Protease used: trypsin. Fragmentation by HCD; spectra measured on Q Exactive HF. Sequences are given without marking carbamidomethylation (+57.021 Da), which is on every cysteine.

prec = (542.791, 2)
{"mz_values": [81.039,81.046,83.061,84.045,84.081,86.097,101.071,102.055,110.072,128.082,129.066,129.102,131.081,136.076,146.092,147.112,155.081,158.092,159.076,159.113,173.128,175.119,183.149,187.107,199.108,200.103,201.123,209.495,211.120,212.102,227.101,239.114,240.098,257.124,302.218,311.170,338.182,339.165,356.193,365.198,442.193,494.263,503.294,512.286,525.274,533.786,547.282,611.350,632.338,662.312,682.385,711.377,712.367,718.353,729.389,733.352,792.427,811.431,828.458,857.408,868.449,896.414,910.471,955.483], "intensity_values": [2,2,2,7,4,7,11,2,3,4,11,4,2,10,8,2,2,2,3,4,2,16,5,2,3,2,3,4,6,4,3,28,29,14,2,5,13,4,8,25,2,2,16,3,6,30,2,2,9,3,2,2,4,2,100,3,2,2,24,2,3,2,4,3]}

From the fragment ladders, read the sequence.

Charge 2+ and m/z 542.791 put the neutral mass of the precursor at 1083.567 Da.

y series, C-terminal residue first, counted from water plus a proton (19.018):
y1 175.119: +156.101 = R
y? 503.294: +328.175 = an unassigned stretch
y? 632.338: +129.044 = E
y? 729.389: +97.051 = P
y? 828.458: +99.069 = V
The last y ion falls 256.12 short of MH+, which corresponds to perhaps Q + Q

Take a proton (1.007) as the start and read the b series from the N-terminus:
b2 257.124: +256.117 = perhaps Q + Q
b3 356.193: +99.069 = V
b? 910.471: +554.278 = an unassigned stretch
Interval from the last b ion to the full peptide (MH+ less H2O): 156.09 = R

Putting the steps together: (256.117 Da)VPE(328.175 Da)R. This is not a full sequence.

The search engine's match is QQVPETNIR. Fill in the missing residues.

QQ accounts for the 256.117 gap (calc. 256.117).
TNI accounts for the 328.175 gap (calc. 328.175).
The peptide's calculated mass is 1083.567 Da.

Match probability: 0.99
Assignments: immonium E-18 (84.045), immonium L/I (86.097), a1 (101.071), immonium E (102.055), y1-17 (158.092), y1 (175.119), internal PE-28 (199.108), internal PE (227.101), b2-18 (239.114), b2-17 (240.098), b2 (257.124), b3-18 (338.182), b3-17 (339.165), b3 (356.193), y6(2+) (365.198), internal PETN (442.193), y4 (503.294), precursor-18(2+) (533.786), y5 (632.338), y6-18 (711.377), y6-17 (712.367), y6 (729.389), y7-17 (811.431), y7 (828.458), b8 (910.471)